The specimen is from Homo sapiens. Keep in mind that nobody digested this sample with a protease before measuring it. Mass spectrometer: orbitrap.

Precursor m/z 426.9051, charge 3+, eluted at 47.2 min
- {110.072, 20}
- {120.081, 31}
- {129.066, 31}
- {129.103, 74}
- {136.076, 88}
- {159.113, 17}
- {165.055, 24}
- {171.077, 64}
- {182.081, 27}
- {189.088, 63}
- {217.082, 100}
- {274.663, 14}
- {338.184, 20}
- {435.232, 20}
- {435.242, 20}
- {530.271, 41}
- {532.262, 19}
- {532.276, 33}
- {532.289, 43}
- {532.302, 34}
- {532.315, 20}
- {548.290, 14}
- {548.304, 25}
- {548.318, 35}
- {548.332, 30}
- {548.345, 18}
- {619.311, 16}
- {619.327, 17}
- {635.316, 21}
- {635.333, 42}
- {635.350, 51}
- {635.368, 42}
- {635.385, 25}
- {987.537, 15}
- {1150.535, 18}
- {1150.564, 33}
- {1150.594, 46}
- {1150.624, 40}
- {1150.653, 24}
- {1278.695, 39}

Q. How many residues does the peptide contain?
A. 10 residues long.

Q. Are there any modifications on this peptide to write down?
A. No, none.

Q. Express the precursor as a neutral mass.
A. By the relation M = (m/z − 1.00728) × 3, M is 1277.693 Da.

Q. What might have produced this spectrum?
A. KFRDLSPPRY
Probability: 99%
Also possible: none close

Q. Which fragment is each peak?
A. 120.081: Imm-F | 136.076: Imm-Y | 182.081: y(1) | 338.184: y(2) | 435.232: y(3) | 530.271: b(4)-NH3 | 532.289: y(4) | 619.327: y(5) | 1150.594: y(9) | 1278.695: p

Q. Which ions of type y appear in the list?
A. y1, y2, y3, y4, y5 and y9.